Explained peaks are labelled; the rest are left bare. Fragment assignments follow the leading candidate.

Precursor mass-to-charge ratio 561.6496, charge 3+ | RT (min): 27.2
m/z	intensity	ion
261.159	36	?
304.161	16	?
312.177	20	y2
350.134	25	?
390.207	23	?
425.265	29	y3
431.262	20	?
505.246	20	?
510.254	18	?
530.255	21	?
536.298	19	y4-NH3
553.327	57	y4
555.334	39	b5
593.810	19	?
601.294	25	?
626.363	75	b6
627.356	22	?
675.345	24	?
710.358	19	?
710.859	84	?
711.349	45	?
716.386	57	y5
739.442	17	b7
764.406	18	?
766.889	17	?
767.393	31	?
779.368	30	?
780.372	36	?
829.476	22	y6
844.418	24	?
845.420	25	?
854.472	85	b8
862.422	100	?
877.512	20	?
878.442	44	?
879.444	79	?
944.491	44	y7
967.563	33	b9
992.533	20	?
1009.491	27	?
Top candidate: RLGVEAIDLYQIHR
Conf.: confident
Alternative assignments: none close
Calculated mass: 1681.9264 Da
Precursor neutral mass: 1681.927 Da
Stretches of unproven order: R1-E5, H13-R14

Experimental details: Sample from Myxococcus xanthus. Sample conditions: material: cells; treatment: biotin 100 µM and cephalexin 35 µg/ml; time: 4 h; medium: 1% CTT liquid medium; extract: streptavidin enrichment of biotinylated proteins, on-bead tryptic digest. Cleavage enzyme: trypsin. These are HCD spectra acquired on Orbitrap Exploris 480.